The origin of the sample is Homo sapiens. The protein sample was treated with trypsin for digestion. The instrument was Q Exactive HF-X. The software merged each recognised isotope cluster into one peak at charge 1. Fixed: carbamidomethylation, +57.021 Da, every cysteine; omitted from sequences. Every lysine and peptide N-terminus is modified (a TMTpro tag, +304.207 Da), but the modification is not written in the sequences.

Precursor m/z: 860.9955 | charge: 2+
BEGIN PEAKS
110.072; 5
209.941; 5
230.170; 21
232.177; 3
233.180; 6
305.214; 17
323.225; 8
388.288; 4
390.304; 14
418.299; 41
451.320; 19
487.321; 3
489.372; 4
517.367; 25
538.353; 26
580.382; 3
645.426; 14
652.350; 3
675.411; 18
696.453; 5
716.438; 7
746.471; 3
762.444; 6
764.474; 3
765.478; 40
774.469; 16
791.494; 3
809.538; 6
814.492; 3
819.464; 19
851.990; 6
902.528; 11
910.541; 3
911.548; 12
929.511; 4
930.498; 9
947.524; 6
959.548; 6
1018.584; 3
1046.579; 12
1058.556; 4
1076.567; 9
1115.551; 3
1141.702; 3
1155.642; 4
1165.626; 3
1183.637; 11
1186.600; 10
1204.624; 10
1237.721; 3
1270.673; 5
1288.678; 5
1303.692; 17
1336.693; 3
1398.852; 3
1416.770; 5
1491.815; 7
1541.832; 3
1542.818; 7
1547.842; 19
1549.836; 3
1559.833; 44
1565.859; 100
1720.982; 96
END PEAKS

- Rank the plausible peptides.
  1. LVQEQGSHSK (prob. 99%)

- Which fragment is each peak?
  451.320 [y1 +K], 538.353 [y2 +S], 675.411 [y3 +H], 762.444 [y4 +S], 819.464 [y5 +G], 947.524 [y6 +Q], 1076.567 [y7 +E], 1204.624 [y8 +Q], 1303.692 [y9 +V], 652.350 [y9++], 418.299 [b1 +L], 517.367 [b2 +V], 645.426 [b3 +Q], 774.469 [b4 +E], 902.528 [b5 +Q], 959.548 [b6 +G], 1046.579 [b7 +S], 1183.637 [b8 +H], 1270.673 [b9 +S], 929.511 [y6-H2O], 930.498 [y6-NH3], 1058.556 [y7-H2O], 1165.626 [b8-H2O], 390.304 [a1], 489.372 [a2], 746.471 [a4], 1018.584 [a7], 1155.642 [a8], 851.990 [p-H2O++], 1720.982 [p], 110.072 [imm H], 305.214 [intact tag]

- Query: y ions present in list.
  y1, y2, y3, y4, y5, y6, y7, y8 and y9.